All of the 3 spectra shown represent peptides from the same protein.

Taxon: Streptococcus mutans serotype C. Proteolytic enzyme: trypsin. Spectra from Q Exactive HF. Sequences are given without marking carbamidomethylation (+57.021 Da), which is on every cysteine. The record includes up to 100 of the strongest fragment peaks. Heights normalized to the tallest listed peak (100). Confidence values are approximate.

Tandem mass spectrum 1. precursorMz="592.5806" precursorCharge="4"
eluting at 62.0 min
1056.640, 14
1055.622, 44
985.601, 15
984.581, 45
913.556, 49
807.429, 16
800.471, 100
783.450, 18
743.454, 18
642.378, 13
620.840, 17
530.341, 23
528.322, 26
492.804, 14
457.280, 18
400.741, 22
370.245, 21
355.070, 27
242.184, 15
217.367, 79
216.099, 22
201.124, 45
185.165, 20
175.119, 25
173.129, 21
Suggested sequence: LKQPSSLSQDDIAALGNVKNIR
How sure: confident, 99%
Runners-up: none
Ion assignments: 175.119: y1 | 530.341: y4 | 743.454: y6 | 800.471: y7 | 400.741: y7^2 | 913.556: y8 | 457.280: y8^2 | 984.581: y9 | 492.804: y9^2 | 1055.622: y10 | 528.322: y10^2 | 642.378: y12^2 | 807.429: y15^2 | 242.184: b2 | 370.245: b3 | 783.450: y7-NH3 | 173.129: int. SL-CO | 201.124: int. SL | 216.099: int. SQ

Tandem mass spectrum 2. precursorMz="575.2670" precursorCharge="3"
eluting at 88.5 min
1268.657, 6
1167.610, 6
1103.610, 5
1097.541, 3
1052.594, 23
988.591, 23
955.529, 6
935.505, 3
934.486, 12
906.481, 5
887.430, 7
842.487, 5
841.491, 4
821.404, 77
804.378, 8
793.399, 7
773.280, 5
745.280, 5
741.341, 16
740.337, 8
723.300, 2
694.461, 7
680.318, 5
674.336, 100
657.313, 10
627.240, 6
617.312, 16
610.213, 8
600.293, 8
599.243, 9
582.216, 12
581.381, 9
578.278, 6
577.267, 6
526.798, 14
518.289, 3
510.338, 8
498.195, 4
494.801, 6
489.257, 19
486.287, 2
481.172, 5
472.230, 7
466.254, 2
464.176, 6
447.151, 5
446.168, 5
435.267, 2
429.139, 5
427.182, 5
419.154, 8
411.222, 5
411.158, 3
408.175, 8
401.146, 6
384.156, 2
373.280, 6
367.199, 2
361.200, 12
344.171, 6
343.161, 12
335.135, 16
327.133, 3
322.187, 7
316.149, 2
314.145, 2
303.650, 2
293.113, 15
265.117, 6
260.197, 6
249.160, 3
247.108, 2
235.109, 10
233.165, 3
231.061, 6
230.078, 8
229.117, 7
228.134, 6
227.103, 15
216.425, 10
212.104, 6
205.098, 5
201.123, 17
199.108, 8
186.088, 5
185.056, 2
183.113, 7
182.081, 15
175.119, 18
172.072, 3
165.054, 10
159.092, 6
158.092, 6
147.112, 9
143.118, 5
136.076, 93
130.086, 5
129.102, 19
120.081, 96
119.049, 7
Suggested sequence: YENGYYLFGQQWR
How sure: confident, 99%
Runners-up: none
Ion assignments: 175.119: y1 | 361.200: y2 | 489.257: y3 | 617.312: y4 | 674.336: y5 | 821.404: y6 | 934.486: y7 | 1097.541: y8 | 293.113: b2 | 464.176: b4 | 627.240: b5 | 158.092: y1-NH3 | 344.171: y2-NH3 | 472.230: y3-NH3 | 600.293: y4-NH3 | 657.313: y5-NH3 | 804.378: y6-NH3 | 446.168: b4-H2O | 447.151: b4-NH3 | 610.213: b5-NH3 | 773.280: b6-NH3 | 265.117: a2 | 599.243: a5 | 172.072: int. NG | 186.088: int. GQ | 205.098: int. FG | 314.145: int. GQQ | 327.133: int. YY | 335.135: int. NGY | 384.156: int. GYY | 498.195: int. NGYY | 120.081: immonium F | 136.076: immonium Y | 159.092: immonium W
Likely co-fragmented peptide: INDLTDPNM[Oxidation]LAHLLK [z=3] - 147.112: y1 | 228.134: b2 | 260.197: y2 | 343.161: b3 | 373.280: y3 | 510.338: y4 | 694.461: y6 | 841.491: y7 | 1052.594: y9 | 1167.610: y10 | 1268.657: y11

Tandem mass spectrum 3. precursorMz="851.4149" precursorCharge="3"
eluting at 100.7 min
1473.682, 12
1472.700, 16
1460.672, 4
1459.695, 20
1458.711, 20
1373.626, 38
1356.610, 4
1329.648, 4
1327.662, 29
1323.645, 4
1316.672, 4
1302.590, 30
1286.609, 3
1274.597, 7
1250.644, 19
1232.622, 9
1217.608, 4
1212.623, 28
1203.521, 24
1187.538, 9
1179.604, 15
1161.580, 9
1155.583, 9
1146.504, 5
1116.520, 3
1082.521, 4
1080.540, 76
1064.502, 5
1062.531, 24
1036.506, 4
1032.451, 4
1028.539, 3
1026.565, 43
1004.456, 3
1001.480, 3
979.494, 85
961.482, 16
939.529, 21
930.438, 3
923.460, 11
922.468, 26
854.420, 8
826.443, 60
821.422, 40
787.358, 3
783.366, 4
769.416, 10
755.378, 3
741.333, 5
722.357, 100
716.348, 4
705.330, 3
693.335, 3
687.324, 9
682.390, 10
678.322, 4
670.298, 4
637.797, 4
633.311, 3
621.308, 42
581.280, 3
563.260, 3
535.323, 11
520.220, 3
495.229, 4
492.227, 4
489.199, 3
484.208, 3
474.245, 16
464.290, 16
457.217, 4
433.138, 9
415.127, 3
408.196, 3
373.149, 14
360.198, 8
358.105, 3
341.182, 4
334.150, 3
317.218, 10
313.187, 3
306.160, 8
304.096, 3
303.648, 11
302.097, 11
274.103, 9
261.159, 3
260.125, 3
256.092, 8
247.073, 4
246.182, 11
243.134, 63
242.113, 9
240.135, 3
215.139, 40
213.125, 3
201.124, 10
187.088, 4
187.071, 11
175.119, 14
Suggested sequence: GEWFLFDHNGVAVTGTVTFNGQR
How sure: confident, 99%
Runners-up: none
Ion assignments: 175.119: y1 | 360.198: y3 | 474.245: y4 | 621.308: y5 | 722.357: y6 | 821.422: y7 | 922.468: y8 | 979.494: y9 | 1080.540: y10 | 1179.604: y11 | 1250.644: y12 | 187.071: b2 | 373.149: b3 | 520.220: b4 | 633.311: b5 | 1032.451: b8 | 1146.504: b9 | 1203.521: b10 | 1302.590: b11 | 1373.626: b12 | 687.324: b12^2 | 1472.700: b13 | 457.217: y4-NH3 | 705.330: y6-NH3 | 961.482: y9-H2O | 1062.531: y10-H2O | 1161.580: y11-H2O | 1232.622: y12-H2O | 1356.610: b12-NH3 | 678.322: b12-H2O^2 | 1116.520: b21-H2O^2 | 492.227: a4 | 1004.456: a8 | 1274.597: a11 | 201.124: int. VT | 242.113: int. TGT-H2O | 260.125: int. TGT | 261.159: int. FL | 408.196: int. HNGV

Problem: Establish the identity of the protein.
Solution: Glucosyltransferase-SI (gtfC, P13470).

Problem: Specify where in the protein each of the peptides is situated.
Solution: LKQPSSLSQDDIAALGNVKNIR (167-188), YENGYYLFGQQWR (1178-1190), GEWFLFDHNGVAVTGTVTFNGQR (1251-1273).

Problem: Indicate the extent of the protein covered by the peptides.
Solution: 58 of 1455 amino acid residues (4%).